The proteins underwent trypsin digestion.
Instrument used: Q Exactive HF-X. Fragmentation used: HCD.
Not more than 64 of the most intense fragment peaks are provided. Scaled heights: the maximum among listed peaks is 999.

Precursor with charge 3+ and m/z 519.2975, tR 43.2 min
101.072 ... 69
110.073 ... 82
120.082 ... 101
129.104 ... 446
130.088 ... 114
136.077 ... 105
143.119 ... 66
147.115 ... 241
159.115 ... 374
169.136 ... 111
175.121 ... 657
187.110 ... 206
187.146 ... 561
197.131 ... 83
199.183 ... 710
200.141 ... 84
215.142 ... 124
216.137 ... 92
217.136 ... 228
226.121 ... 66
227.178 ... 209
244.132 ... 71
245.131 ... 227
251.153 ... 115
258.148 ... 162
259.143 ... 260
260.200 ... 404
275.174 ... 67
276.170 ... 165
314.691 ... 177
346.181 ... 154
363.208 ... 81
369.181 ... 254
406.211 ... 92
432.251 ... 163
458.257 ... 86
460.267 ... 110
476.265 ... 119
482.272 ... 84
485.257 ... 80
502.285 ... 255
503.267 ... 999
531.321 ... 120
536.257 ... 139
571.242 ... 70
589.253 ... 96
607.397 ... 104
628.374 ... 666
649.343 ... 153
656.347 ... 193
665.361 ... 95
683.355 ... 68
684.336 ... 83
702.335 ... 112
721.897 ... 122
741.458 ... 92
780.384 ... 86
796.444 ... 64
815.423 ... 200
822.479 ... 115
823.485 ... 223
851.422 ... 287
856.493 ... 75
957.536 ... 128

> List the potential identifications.
IIEDKTDIPVGDLK - very strong, 99%

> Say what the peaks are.
ion	m/z
y1-H2O	129.104
y1-NH3	130.088
y1	147.115
a2	199.183
b2	227.178
y2	260.200
y6²⁺	314.691
int. PVGD	369.181
y4	432.251
y5	531.321
y6	628.374
y12-H2O²⁺	656.347
y12²⁺	665.361
y13²⁺	721.897
y7	741.458
b7	815.423
y8	856.493
y9	957.536
Probably mixed in: SVAMIMETR, charge 2, m/z 519.27; its peaks: y1 175.121, b2 187.110, b3 258.148, y2 276.170, y4 536.257, y5 649.343, y6 780.384, y7 851.422